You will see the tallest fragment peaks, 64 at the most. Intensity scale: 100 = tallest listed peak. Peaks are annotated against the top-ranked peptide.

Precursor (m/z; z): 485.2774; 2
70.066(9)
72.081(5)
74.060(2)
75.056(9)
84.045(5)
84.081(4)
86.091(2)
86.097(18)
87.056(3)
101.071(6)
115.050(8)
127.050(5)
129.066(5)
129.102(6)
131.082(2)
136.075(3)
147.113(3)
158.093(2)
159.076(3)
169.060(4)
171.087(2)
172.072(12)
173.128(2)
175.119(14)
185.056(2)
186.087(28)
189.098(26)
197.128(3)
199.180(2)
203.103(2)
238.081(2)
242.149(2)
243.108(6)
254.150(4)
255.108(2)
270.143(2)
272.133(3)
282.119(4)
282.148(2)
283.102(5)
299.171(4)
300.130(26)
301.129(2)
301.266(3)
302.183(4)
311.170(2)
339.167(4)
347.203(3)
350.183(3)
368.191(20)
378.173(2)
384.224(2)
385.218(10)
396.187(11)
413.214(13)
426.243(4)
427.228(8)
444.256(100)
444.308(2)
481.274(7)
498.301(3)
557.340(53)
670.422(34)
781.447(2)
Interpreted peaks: 175.119 [y1 +R], 347.203 [y3 +TA], 444.256 [y4 +P], 557.340 [y5 +I], 670.422 [y6 +L], 115.050 [b2 +GG], 172.072 [b3 +G], 300.130 [b4 +Q], 413.214 [b5 +L], 158.093 [y1-NH3], 426.243 [y4-H2O], 427.228 [y4-NH3], 781.447 [y7-NH3], 282.119 [b4-H2O], 283.102 [b4-NH3], 396.187 [b5-NH3], 87.056 [a2], 272.133 [a4], 385.218 [a5], 186.087 [int GQ], 242.149 [int QL], 243.108 [int GGQ], 270.143 [int PTA], 299.171 [int GQL], 70.066 [P immonium], 74.060 [T immonium], 84.045 [Q-NH3 immonium], 86.097 [L/I immonium], 101.071 [Q immonium]
Match: GGGQLIPTAR, confident, 99%
Theoretical neutral mass: 968.5403 Da; Precursor error: -0.1 ppm; Matched intensity: 72%; Bond coverage: 7 of 9; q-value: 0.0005; Source protein: Tr-type G domain-containing protein (PANT1444_LOCUS1157, A0A7S0E0A0); Location: 709-718; Precursor neutral mass: 968.540 Da

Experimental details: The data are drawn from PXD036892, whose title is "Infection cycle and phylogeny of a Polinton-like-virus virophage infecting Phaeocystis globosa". The study isolates and characterises a virophage (PgVV-14T) that co-infects the alga Phaeocystis globosa together with the giant virus PgV-14T. Proteomics was done on purified viral particles, a virophage-only lysate, and infected versus control cells at early, middle and late infection (4, 6 and 8 h). enzyme=trypsin. Fragmentation technique: HCD.